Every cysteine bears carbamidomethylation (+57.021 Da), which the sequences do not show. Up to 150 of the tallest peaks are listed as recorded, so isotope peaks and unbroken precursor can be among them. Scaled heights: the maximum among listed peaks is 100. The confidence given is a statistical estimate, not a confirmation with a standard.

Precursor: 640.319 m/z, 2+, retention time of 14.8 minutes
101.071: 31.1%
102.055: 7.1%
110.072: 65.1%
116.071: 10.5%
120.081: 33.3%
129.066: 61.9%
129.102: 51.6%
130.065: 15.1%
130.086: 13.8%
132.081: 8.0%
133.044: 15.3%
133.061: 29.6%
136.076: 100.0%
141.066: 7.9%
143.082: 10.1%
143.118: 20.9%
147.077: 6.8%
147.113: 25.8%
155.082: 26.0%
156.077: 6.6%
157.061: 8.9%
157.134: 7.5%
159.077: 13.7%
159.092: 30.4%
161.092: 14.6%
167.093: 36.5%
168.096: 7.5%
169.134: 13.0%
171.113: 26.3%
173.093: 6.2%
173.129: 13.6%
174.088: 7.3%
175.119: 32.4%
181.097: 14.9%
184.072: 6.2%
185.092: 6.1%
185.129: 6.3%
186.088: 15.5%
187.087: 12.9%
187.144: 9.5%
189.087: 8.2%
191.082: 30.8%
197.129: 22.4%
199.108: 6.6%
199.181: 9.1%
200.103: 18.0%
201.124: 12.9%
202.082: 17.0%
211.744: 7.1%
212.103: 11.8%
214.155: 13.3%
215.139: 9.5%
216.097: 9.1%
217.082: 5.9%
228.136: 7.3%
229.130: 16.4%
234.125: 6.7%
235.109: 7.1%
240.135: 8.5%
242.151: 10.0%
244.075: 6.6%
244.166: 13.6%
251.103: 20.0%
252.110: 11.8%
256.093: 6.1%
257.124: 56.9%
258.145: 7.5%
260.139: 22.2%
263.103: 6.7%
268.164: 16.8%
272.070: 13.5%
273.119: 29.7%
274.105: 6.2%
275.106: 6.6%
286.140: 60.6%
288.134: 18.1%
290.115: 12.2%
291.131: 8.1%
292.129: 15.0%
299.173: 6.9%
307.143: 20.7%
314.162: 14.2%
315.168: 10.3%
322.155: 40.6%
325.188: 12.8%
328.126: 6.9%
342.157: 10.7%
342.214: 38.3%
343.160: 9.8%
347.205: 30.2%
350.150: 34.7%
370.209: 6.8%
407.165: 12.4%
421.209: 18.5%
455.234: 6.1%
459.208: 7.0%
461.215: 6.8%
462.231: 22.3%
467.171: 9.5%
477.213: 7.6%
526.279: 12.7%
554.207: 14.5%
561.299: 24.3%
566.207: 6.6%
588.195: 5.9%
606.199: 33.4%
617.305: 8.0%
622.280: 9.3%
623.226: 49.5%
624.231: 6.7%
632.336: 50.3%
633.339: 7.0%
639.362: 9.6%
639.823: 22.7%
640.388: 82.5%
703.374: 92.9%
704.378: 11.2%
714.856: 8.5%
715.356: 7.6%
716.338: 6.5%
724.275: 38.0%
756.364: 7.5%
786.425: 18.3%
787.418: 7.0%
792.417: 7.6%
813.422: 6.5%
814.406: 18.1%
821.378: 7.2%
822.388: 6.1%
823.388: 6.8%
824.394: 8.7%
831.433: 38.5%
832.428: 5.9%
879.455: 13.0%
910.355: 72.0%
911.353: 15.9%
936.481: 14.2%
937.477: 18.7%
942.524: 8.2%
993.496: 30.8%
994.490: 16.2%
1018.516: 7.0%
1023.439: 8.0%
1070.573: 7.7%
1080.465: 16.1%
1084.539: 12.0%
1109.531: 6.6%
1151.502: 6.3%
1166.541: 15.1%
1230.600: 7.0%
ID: LGDYQAAVDTAR, 99%
Formula: C54H86N16O20
Monoisotopic mass: 1278.6204 Da
Species: Saccharomyces cerevisiae
Observed mass: 1278.623 Da
Assigned peaks:
mz,ion
175.12,y1
347.21,y3
462.23,y4
561.30,y5
632.34,y6
703.37,y7
831.43,y8
1109.53,y10
1166.54,y11
171.11,b2
286.14,b3
229.13,y2-NH3
813.42,y8-H2O
814.41,y8-NH3
143.12,a2
258.15,a3
242.15,int. AAV
370.21,int. QAAV
101.07,imm. Q
136.08,imm. Y
633.34,y6 13C
704.38,y7 13C

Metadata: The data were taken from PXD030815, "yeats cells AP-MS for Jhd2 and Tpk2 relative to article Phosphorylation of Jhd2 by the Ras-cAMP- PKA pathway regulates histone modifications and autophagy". The sample was sourced from Saccharomyces cerevisiae. Experimental condition: material: affinity-purified protein complexes from cell lysate; medium: YPD rich medium; time: grown to OD600 1.0; extract: anti-FLAG or IgG bead affinity purification, on-bead trypsin digest. The peptides result from digestion with trypsin. Precursors were fragmented using HCD; instrument: Q Exactive HF.